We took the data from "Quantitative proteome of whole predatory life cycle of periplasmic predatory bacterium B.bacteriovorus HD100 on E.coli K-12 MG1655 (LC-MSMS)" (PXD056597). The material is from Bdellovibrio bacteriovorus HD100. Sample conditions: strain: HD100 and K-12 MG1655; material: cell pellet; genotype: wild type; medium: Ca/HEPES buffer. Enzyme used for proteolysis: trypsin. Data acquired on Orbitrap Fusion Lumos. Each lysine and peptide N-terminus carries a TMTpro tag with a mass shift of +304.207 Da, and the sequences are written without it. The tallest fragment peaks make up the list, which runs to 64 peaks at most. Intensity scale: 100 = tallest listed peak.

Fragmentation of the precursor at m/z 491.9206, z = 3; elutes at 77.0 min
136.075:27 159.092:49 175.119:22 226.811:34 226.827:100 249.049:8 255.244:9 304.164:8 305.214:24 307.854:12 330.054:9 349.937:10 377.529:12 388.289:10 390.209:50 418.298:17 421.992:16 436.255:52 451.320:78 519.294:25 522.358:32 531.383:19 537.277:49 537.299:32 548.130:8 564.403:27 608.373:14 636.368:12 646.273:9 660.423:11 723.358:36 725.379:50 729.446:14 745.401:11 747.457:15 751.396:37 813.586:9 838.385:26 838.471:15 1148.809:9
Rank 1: MTVDWFSQR, almost certain, 99%
Elemental formula: C60[13C]7H101N15[15N]2O18S
Calculated mass: 1472.7407 Da
Share of listed intensity explained: 43%
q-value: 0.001
Protein: Probable UDP-glucose 4-epimerase (Bd1678, Q6MMF5)
Protein positions: 306-314
Observed mass: 1472.740 Da
Stretches of unproven order: S7-Q8
What each peak is: 436.26 b1 | 390.21 y3 | 159.09 Imm-W | 537.28 y4 | 751.40 b4 | 723.36 y5 | 537.30 b2 | 838.39 y6 | 519.29 b2-18 | 305.21 cleaved tag | 175.12 y1 | 608.37 a3 | 636.37 b3